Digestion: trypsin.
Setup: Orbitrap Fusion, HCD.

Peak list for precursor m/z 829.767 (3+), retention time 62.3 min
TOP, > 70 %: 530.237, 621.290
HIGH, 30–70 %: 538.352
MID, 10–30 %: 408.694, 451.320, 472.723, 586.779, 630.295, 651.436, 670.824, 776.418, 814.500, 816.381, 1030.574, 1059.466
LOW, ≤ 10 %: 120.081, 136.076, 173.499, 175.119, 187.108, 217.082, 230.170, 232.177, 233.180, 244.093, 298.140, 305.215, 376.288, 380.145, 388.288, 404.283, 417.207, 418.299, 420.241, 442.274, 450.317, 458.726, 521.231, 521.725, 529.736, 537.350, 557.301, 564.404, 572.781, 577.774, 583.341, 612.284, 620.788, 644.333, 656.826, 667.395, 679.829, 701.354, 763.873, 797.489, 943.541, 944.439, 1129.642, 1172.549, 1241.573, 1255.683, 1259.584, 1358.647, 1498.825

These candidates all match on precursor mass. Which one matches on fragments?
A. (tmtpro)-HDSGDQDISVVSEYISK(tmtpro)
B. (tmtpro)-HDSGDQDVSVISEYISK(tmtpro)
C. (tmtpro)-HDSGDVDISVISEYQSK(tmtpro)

Candidate A. Count the b and y ions that match: 23 for A, 16 for B and 8 for C.

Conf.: 0.99
Labelled peaks: 451.320 y1, 538.352 y2, 651.436 y3, 814.500 y4, 943.541 y5, 1030.574 y6, 1129.642 y7, 442.274 b1, 557.301 b2, 644.333 b3, 701.354 b4, 816.381 b5, 408.694 b5²⁺, 944.439 b6, 472.723 b6²⁺, 1059.466 b7, 530.237 b7²⁺, 1172.549 b8, 586.779 b8²⁺, 1259.584 b9, 630.295 b9²⁺, 1358.647 b10, 679.829 b10²⁺, 521.231 b7-H2O²⁺, 521.725 b7-NH3²⁺, 577.774 b8-H2O²⁺, 1241.573 b9-H2O, 621.290 b9-H2O²⁺, 670.824 b10-H2O²⁺, 763.873 b12-H2O²⁺, 187.108 int(SV), 217.082 int(SE), 244.093 int(DQ), 380.145 int(SEY), 136.076 Y immonium, 305.215 tag ion